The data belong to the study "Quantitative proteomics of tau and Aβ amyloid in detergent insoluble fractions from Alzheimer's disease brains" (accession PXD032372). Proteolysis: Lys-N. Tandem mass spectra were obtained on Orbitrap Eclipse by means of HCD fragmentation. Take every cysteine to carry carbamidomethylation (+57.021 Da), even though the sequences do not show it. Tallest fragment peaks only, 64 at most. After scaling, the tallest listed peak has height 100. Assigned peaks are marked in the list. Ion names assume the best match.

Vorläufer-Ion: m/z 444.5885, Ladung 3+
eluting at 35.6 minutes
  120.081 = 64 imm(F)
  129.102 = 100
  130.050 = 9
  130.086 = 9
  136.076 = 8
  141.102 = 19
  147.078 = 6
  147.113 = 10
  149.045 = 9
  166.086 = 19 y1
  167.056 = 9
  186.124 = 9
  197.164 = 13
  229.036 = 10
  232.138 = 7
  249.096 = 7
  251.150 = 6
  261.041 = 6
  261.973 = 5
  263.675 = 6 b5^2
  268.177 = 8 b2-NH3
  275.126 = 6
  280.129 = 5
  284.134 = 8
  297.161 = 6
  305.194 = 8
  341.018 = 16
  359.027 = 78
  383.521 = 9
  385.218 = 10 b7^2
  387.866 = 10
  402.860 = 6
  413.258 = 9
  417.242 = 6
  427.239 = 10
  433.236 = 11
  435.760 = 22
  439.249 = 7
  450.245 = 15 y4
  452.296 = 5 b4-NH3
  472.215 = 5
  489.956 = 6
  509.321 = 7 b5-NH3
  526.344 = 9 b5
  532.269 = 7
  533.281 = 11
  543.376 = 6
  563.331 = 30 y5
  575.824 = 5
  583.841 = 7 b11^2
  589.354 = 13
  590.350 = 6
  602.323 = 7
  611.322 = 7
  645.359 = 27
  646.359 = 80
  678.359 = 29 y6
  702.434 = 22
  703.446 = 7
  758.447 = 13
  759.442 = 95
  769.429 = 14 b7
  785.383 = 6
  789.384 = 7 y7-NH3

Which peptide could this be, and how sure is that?
KRIAGQDLRAGF (near certain)

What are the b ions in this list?
b5, b7 and b11.

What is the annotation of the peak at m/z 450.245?
m/z 450.245 is due to y4, that is, the last 4 residues (RAGF), charge 1+.

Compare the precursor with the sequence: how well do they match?
Theoretical m/z 444.5896; mass error -2.5 ppm.

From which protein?
Leucine-rich repeat-containing protein 40 (LRRC40, Q9H9A6), residues 5 to 16.